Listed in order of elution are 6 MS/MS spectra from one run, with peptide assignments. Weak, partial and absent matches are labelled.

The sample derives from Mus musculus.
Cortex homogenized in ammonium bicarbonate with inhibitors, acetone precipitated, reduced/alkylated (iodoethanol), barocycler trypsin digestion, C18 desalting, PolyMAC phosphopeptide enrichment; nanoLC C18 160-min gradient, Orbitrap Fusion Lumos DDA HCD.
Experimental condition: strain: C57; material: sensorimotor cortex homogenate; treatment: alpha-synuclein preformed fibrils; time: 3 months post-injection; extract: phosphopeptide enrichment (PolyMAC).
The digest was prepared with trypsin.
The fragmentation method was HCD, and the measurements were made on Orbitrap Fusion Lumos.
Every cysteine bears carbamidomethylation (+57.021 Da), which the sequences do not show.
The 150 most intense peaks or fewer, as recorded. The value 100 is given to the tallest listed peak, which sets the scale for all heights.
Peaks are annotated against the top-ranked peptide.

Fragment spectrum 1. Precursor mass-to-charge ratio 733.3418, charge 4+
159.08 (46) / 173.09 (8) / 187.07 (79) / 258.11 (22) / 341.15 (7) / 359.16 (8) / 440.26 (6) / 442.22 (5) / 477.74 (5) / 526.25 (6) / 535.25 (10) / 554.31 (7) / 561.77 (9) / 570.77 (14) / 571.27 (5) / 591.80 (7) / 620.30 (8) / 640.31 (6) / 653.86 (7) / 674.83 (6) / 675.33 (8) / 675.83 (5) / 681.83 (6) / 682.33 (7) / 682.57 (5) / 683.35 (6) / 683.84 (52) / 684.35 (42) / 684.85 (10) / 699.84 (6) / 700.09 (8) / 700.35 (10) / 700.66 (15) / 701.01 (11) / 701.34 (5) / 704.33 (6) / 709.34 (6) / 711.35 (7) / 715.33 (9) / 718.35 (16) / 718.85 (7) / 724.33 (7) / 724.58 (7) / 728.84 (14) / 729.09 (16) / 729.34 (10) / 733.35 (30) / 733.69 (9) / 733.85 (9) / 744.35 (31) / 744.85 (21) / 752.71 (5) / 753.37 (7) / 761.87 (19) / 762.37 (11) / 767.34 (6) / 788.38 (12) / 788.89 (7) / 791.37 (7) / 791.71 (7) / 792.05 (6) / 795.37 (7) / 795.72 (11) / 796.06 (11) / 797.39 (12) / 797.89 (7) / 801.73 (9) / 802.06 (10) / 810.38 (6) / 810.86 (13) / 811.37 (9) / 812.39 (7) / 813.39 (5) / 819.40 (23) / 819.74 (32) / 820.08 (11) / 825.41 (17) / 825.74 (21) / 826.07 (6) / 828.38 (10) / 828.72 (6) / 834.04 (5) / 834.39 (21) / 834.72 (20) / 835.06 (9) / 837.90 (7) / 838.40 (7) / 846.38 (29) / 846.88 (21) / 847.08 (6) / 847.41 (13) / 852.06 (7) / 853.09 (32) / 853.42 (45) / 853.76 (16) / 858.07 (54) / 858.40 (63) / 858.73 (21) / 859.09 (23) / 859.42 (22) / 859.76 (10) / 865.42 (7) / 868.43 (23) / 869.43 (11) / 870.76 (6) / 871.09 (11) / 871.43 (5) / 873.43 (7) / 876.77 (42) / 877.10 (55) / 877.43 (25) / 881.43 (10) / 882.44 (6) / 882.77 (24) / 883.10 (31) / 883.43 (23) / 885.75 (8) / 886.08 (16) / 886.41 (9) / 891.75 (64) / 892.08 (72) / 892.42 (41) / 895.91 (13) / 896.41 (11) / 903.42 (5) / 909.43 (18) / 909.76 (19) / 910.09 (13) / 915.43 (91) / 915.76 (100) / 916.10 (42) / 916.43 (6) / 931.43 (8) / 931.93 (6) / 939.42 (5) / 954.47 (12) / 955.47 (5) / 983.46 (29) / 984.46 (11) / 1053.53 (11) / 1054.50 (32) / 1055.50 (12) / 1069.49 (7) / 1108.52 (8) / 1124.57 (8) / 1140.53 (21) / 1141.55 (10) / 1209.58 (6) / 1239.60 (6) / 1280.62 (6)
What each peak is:
440.26 y4
554.31 y5
683.35 y6
868.43 y8
983.46 y9
1054.50 y10
591.80 y11^2+
767.34 y14^2+
810.86 y15^2+
846.38 y16^2+
895.91 y17^2+
931.43 y18^2+
1108.52 y22^2+
834.39 y24^3+
858.07 y25^3+
891.75 y26^3+
915.43 y27^3+
187.07 b2
258.11 b3
359.16 b4
715.33 b7
812.39 b8
1069.49 b11
535.25 b11^2+
1140.53 b12
570.77 b12^2+
1239.60 b13
620.30 b13^2+
791.37 b17^2+
674.83 y13-98^2+
718.35 y14-98^2+
761.87 y15-98^2+
797.39 y16-98^2+
341.15 b4-18
795.37 b8-17
526.25 b11-18^2+
561.77 b12-18^2+
159.08 a2
728.84 parent-18^4+
729.09 parent-17^4+
173.09 internal AT
571.27 b12^2+ iso1
675.33 y13-98^2+ iso1
675.83 y13-98^2+ iso2
718.85 y14-98^2+ iso1
729.34 parent-17^4+ iso1
762.37 y15-98^2+ iso1
797.89 y16-98^2+ iso1
834.72 y24^3+ iso1
835.06 y24^3+ iso2
846.88 y16^2+ iso1
858.40 y25^3+ iso1
858.73 y25^3+ iso2
869.43 y8 iso1
892.08 y26^3+ iso1
892.42 y26^3+ iso2
896.41 y17^2+ iso1
915.76 y27^3+ iso1
916.10 y27^3+ iso2
916.43 y27^3+ iso3
931.93 y18^2+ iso1
984.46 y9 iso1
1055.50 y10 iso1
Shortlist:
* GEATAERPGEAAVASSPS(ph)KAN(deam)GQENGHVK: 90%
Calculated mass: 2929.3203 Da | Precursor mass error: +6.1 ppm | Bond coverage: 19 of 28 | Protein: Myristoylated alanine-rich C-kinase substrate (Marcks, P26645) | Position in protein: 12-40

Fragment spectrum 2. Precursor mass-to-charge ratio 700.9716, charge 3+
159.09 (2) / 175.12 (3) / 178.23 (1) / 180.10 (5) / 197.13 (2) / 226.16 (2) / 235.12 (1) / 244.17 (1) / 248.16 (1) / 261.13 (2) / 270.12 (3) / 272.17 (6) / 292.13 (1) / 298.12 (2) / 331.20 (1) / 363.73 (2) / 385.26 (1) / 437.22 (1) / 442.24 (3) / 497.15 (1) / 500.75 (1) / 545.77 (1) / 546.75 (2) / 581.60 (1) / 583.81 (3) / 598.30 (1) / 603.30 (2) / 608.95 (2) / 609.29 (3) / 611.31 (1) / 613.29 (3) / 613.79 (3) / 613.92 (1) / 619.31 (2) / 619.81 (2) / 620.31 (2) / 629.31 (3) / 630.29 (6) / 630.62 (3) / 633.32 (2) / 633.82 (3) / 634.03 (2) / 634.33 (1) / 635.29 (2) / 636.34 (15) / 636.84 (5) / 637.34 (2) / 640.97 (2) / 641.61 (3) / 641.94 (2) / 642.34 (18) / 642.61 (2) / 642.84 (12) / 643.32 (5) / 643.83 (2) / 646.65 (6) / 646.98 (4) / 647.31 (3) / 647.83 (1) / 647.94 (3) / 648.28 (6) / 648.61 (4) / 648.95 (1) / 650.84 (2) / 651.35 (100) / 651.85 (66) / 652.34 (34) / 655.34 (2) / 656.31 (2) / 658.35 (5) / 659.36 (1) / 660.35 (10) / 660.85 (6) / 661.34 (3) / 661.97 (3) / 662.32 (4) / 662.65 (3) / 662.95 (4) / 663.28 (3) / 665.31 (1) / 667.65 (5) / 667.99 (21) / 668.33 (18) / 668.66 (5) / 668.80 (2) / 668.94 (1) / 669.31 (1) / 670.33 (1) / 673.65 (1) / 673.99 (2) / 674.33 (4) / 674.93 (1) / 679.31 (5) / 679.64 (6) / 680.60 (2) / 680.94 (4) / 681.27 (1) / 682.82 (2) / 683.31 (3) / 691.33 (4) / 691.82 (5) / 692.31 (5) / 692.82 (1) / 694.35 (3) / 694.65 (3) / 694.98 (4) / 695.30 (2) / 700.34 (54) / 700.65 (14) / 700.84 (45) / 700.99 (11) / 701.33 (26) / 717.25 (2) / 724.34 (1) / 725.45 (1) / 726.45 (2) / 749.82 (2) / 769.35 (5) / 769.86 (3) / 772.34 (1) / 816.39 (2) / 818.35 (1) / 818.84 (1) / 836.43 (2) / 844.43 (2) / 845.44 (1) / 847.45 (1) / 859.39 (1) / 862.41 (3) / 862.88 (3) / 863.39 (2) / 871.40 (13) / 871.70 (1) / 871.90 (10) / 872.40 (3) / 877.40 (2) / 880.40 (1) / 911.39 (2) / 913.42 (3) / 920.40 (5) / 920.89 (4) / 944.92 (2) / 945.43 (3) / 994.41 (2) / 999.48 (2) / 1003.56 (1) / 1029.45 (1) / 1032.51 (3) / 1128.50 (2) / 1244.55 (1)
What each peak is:
248.16 y2
619.31 y5
877.40 y7
749.82 y13^2+
818.35 y14^2+
920.40 y16^2+
662.95 y17^3+
261.13 b2
999.48 b9
180.10 y3-17^2+
859.39 y7-18
1244.55 y12-98
769.35 y14-98^2+
871.40 y16-98^2+
911.39 y16-18^2+
944.92 y17-98^2+
197.13 b2-64
692.31 b13-98^2+
679.31 parent-64^3+
620.31 y5 iso1
663.28 y17^3+ iso1
679.64 parent-64^3+ iso1
692.82 b13-98^2+ iso1
769.86 y14-98^2+ iso1
818.84 y14^2+ iso1
871.90 y16-98^2+ iso1
872.40 y16-98^2+ iso2
920.89 y16^2+ iso1
945.43 y17-98^2+ iso1
Shortlist:
* IM(ox)GFHRPGSGS(ph)EEENQTK with an M+1 precursor: 60%
* IM(ox)GFHRPGS(ph)GSEEENQTK with an M+1 precursor: 25%
Protein: Guided entry of tail-anchored proteins factor CAMLG (Camlg, P49070) | Position in protein: 45-62

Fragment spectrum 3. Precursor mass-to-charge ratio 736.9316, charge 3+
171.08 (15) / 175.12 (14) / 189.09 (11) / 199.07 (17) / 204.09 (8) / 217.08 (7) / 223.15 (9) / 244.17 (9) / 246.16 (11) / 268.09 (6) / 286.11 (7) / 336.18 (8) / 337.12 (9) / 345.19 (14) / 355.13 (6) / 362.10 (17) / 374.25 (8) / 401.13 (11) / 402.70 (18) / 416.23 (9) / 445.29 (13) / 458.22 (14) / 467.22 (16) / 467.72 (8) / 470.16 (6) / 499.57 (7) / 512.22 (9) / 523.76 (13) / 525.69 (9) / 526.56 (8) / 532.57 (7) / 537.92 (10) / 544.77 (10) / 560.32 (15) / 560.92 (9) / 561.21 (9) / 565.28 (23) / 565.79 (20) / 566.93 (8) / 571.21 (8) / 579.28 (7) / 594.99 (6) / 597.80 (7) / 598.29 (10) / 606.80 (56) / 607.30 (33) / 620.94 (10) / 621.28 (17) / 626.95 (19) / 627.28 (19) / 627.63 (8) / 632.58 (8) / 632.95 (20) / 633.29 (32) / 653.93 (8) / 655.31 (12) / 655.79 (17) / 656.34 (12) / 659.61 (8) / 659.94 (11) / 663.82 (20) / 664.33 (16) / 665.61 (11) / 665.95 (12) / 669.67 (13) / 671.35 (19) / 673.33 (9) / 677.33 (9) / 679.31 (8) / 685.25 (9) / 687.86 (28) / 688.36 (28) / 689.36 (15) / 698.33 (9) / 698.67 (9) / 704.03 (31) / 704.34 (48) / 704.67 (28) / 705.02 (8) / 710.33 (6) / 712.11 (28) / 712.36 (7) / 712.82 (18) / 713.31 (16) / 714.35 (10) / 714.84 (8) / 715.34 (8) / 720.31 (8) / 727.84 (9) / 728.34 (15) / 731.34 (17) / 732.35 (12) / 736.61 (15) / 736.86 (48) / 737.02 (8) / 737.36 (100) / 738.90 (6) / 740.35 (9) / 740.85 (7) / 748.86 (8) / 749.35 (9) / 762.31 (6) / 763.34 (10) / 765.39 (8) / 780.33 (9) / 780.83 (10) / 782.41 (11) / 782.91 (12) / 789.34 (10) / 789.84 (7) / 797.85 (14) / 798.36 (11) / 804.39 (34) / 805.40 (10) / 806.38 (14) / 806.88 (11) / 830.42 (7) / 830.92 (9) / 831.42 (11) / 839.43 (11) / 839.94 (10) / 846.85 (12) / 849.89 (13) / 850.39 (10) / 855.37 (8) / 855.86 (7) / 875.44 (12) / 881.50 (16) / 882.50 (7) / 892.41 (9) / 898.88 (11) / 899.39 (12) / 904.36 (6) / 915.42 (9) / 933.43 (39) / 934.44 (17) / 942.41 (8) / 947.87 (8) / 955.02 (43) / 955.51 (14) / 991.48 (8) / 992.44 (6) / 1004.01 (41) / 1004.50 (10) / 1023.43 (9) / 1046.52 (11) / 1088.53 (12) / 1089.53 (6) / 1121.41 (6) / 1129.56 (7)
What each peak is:
175.12 y1
246.16 y2
374.25 y3
445.29 y4
223.15 y4^2+
560.32 y5
345.19 y6^2+
804.39 y7
402.70 y7^2+
933.43 y8
467.22 y8^2+
1046.52 y9
523.76 y9^2+
217.08 b2
671.35 y6-18
336.18 y6-18^2+
915.42 y8-18
458.22 y8-18^2+
1129.56 y10-98
565.28 y10-98^2+
655.79 y11-98^2+
763.34 y13-98^2+
947.87 y16-98^2+
199.07 b2-18
286.11 b3-18
401.13 b4-18
189.09 a2
467.72 y8^2+ iso1
805.40 y7 iso1
934.44 y8 iso1
Shortlist:
* ESSDS(ph)TNT(ph)T(ph)IEDEDAKAR: 35%
* ESS(ph)DSTNT(ph)T(ph)IEDEDAKAR: 20%
* ES(ph)SDSTNT(ph)T(ph)IEDEDAKAR: 10%
* ESSDS(ph)T(ph)NTT(ph)IEDEDAKAR: 5%
* none of these: 30%

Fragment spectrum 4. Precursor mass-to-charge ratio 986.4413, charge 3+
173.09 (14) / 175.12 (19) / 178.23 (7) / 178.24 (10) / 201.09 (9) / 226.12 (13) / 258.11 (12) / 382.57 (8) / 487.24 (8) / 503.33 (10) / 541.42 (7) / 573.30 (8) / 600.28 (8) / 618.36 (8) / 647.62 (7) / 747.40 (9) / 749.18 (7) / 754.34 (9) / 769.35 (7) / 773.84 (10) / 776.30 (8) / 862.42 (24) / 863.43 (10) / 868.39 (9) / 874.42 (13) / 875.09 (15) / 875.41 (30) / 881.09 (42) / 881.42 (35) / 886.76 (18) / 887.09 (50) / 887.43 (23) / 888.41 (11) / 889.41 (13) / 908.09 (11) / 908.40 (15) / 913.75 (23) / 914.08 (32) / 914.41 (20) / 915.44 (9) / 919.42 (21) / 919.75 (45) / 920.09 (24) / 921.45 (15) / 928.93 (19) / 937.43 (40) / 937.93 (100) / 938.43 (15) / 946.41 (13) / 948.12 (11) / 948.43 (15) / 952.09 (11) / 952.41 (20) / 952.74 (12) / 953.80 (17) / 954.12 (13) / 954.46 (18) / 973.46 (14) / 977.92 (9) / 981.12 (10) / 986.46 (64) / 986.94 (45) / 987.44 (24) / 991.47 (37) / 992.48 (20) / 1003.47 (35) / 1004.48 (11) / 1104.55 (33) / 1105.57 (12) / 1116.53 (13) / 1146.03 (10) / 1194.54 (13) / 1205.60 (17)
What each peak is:
175.12 y1
503.33 y4
618.36 y5
747.40 y6
862.42 y7
991.47 y8
1104.55 y9
1205.60 y10
973.46 y8-18
487.24 y8-18^2+
863.43 y7 iso1
992.48 y8 iso1
Shortlist:
* S(ph)SSSVQLM(ox)ESSESTNTTIEDEDTKVR with an M+1 precursor: 25%
* SSSS(ph)VQLM(ox)ESSESTNTTIEDEDTKVR with an M+1 precursor: 20%
* SSS(ph)SVQLM(ox)ESSESTNTTIEDEDTKVR with an M+1 precursor: 15%
* SS(ph)SSVQLM(ox)ESSESTNTTIEDEDTKVR with an M+1 precursor: 15%
* none of these: 25%

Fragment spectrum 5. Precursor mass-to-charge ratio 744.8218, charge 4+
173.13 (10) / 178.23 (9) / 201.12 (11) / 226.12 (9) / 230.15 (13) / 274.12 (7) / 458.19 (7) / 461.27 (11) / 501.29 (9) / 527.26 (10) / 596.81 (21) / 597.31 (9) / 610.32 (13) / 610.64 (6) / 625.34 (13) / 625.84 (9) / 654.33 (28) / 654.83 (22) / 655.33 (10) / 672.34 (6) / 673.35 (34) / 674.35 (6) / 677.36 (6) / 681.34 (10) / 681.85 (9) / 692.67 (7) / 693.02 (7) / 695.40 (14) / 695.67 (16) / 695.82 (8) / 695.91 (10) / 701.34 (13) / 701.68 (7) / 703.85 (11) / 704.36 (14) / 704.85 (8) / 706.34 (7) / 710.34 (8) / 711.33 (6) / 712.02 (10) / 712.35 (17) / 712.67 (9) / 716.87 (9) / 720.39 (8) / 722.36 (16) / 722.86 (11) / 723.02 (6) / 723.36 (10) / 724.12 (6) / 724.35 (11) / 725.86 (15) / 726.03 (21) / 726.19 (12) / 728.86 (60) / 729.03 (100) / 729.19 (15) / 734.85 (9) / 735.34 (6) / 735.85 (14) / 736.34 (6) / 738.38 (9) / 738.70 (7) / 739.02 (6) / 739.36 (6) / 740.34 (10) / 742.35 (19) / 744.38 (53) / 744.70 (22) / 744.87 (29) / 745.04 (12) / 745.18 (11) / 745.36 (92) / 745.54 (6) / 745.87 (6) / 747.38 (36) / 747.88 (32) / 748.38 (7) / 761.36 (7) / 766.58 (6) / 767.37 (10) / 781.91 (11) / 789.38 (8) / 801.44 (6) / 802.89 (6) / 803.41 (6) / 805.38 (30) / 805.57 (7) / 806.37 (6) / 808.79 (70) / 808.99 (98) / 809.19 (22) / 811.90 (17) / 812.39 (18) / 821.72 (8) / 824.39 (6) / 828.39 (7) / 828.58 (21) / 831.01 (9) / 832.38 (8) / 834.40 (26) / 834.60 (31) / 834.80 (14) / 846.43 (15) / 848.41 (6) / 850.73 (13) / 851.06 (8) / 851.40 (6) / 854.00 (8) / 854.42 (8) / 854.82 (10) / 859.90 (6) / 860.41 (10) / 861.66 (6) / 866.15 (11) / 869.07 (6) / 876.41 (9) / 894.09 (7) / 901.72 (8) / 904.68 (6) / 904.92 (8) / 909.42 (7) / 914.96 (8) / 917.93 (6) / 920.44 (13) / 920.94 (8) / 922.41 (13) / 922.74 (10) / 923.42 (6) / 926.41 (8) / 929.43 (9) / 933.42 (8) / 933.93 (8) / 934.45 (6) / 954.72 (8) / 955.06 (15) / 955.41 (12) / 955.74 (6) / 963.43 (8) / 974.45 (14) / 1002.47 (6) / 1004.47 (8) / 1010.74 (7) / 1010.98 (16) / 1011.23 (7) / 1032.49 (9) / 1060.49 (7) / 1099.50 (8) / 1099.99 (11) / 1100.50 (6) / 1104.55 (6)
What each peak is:
596.81 y12^2+
654.33 y13^2+
703.85 y14^2+
747.38 y15^2+
811.90 y16^2+
876.41 y17^2+
710.34 y20^3+
954.72 y25^3+
274.12 b2
834.80 b13^2+
848.41 y9-17
738.38 y15-18^2+
802.89 y16-18^2+
1099.50 y21-18^2+
597.31 y12^2+ iso1
654.83 y13^2+ iso1
655.33 y13^2+ iso2
704.36 y14^2+ iso1
704.85 y14^2+ iso2
747.88 y15^2+ iso1
748.38 y15^2+ iso2
812.39 y16^2+ iso1
955.06 y25^3+ iso1
1099.99 y21-18^2+ iso1
Shortlist:
* ICDY(ph)KSFDDEESVDGNRPSSAASAFK with an M+1 precursor: 50%
* ICDYKS(ph)FDDEESVDGNRPSSAASAFK with an M+1 precursor: 35%
* none of these: 15%
Protein: CLIP-associating protein 2 (Clasp2, Q8BRT1) | Position in protein: 9-34

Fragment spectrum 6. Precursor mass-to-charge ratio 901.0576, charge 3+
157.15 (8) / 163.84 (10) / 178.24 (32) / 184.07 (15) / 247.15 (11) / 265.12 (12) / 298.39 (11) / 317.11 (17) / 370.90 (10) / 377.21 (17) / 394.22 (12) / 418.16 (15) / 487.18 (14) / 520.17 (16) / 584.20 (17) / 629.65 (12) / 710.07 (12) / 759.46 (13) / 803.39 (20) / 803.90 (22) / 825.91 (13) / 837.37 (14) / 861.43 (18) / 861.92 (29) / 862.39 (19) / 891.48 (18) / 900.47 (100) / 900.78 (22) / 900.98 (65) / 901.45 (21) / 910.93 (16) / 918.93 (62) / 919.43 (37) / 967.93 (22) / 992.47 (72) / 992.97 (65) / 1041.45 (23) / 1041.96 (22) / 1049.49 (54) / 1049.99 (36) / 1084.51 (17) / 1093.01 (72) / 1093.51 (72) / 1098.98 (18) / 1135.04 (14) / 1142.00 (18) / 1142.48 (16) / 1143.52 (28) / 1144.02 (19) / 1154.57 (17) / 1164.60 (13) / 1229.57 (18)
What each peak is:
377.21 y3
967.93 y15^2+
1041.45 y16^2+
1142.00 y18^2+
317.11 b4
418.16 b5
861.43 y14-98^2+
918.93 y15-98^2+
992.47 y16-98^2+
1049.49 y17-98^2+
1093.01 y18-98^2+
1143.52 y19-98^2+
1229.57 y21-98^2+
184.07 b3-18
487.18 b6-18
919.43 y15-98^2+ iso1
992.97 y16-98^2+ iso1
1041.96 y16^2+ iso1
1049.99 y17-98^2+ iso1
1093.51 y18-98^2+ iso1
1144.02 y19-98^2+ iso1
Shortlist:
* GSGDTSNFDDYEEEEIRVS(ph)ITEK with an M+1 precursor: 85%
* none of these: 15%
Calculated mass: 2699.1123 Da | Bond coverage: 5 of 22 | Protein: cAMP-dependent protein kinase catalytic subunit beta (Prkacb, P68181) | Position in protein: 321-343